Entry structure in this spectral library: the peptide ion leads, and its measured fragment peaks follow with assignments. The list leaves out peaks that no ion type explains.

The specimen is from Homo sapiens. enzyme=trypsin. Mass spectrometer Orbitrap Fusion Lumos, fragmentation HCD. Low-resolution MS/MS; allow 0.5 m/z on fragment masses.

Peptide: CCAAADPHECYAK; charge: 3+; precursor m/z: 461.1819
129.18 [273] [y1-H2O]
136.12 [147] [immonium Y]
147.14 [252] [y1]
179.01 [234] [a2]
207.14 [166] [b2]
278.09 [139] [b3]
375.82 [424] [y6²⁺]
385.25 [133] [b8²⁺]
424.32 [999] [y7²⁺]
501.45 [209] [b10²⁺]
517.39 [146] [y9²⁺]
552.93 [181] [y10²⁺]
588.41 [260] [y11²⁺]
613.30 [173] [y5]
750.36 [141] [y6]
847.38 [258] [y7]
848.38 [129] [y7 M+1]
Assignment confidence: 0.99

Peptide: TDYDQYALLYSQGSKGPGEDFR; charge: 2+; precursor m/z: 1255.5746
322.16 [999] [y2]
495.16 [225] [b4]
623.26 [230] [b5 or y5]
720.30 [406] [y6]
777.34 [730] [y7]
778.26 [425] [y7 M+1]
786.34 [296] [b6]
839.37 [263] [b7-H2O]
857.34 [376] [b7]
858.23 [171] [b7 M+1]
863.10 [231] [y16²⁺]
935.49 [193] [y17-H2O²⁺ or b17-H2O²⁺]
944.63 [329] [y17²⁺ or b17²⁺]
952.46 [214] [b8-H2O]
970.44 [429] [b8]
971.46 [217] [b8 M+1]
992.57 [262] [y9]
1008.62 [595] [y18²⁺]
1049.54 [541] [y10]
1050.53 [303] [y10 M+1]
1066.22 [407] [y19²⁺]
1083.54 [246] [b9]
1177.63 [304] [y11]
1246.73 [478] [p-H2O²⁺]
1264.57 [925] [y12]
1265.55 [632] [y12 M+1]
1427.67 [823] [y13]
1428.67 [477] [y13 M+1]
1540.68 [296] [y14]
1541.84 [324] [y14 M+1]
Assignment confidence: 0.99